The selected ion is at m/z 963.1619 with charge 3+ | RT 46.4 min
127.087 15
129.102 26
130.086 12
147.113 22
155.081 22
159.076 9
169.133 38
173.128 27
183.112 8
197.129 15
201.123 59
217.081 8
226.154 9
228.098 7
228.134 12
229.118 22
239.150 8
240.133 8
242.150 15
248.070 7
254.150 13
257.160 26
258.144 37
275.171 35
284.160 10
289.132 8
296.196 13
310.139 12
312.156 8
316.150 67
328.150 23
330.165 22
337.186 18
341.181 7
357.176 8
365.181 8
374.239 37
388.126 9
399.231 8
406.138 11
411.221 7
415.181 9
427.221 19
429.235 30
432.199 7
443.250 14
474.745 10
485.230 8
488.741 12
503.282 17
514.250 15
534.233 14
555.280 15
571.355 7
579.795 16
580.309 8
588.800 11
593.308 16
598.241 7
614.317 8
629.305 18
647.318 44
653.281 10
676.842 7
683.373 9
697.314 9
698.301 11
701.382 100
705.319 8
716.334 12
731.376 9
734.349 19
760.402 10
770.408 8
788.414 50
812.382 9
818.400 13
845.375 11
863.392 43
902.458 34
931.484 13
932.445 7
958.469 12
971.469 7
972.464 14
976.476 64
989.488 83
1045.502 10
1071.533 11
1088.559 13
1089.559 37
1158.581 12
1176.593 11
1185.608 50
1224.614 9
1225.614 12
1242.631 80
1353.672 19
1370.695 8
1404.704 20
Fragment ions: y1 +K = 147.113 | y2 +Q = 275.171 | y3 +V = 374.239 | y4 +E = 503.282 | y6 +PT = 701.382 | y7 +S = 788.414 | y8 +N = 902.458 | y9 +S = 989.488 | y10 +V = 1088.559 | y11 +P = 1185.608 | y11²⁺ = 593.308 | y12 +G = 1242.631 | y13 +Q = 1370.695 | b2 +AS = 159.076 | b4 +SC(cam) = 406.138 | b5 +K = 534.233 | b6 +L = 647.318 | b7 +S = 734.349 | b8 +E = 863.392 | b8²⁺ = 432.199 | b9 +L = 976.476 | b9²⁺ = 488.741 | b10 +L = 1089.559 | b11 +S = 1176.593 | b11²⁺ = 588.800 | b13 +LD = 1404.704 | y1-H2O = 129.102 | y1-NH3 = 130.086 | y2-H2O = 257.160 | y2-NH3 = 258.144 | y6-H2O = 683.373 | y7-H2O = 770.408 | y9-H2O = 971.469 | y9-NH3 = 972.464 | y12-H2O = 1224.614 | y12-NH3 = 1225.614 | y13-NH3 = 1353.672 | y13-H2O²⁺ = 676.842 | b3-H2O = 228.098 | b4-H2O = 388.126 | b6-H2O = 629.305 | b7-H2O = 716.334 | b8-H2O = 845.375 | b9-H2O = 958.469 | b11-H2O = 1158.581 | b11-H2O²⁺ = 579.795 | GP-CO internal = 127.087 | GP internal = 155.081 | PV-CO internal = 169.133 | LS-CO internal = 173.128 | LS-H2O internal = 183.112 | PV internal = 197.129 | LS internal = 201.123 | SE internal = 217.081 | VQ internal = 228.134 | LD internal = 229.118 | LQ internal = 242.150 | SC(cam) internal = 248.070 | GPV internal = 254.150 | PVS internal = 284.160 | C(cam)K internal = 289.132 | PTE-H2O internal = 310.139 | LSE-H2O internal = 312.156 | SLD internal = 316.150 | PTE internal = 328.150 | LSE internal = 330.165 | GPVS internal = 341.181 | DLQ internal = 357.176 | SPTE internal = 415.181 | PTEV internal = 427.221 | LSLD internal = 429.235 | LSEL internal = 443.250 | PTEVQ internal = 555.280
Possible peptides:
#1 ASSC(cam)KLSELLSLDLQGPVSNSPTEVQK, 0.99
Mods: carbamidomethylation on C4; Chemical formula: C122H207N33O45S; Error: -0.2 ppm; Cleavages seen: 22 of 26; Order taken from the database: A1-S2, S3-C4, L12-D13, P22-T23

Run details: The sample: run type: standard. Fragmentation by HCD. Source: synthetic peptides.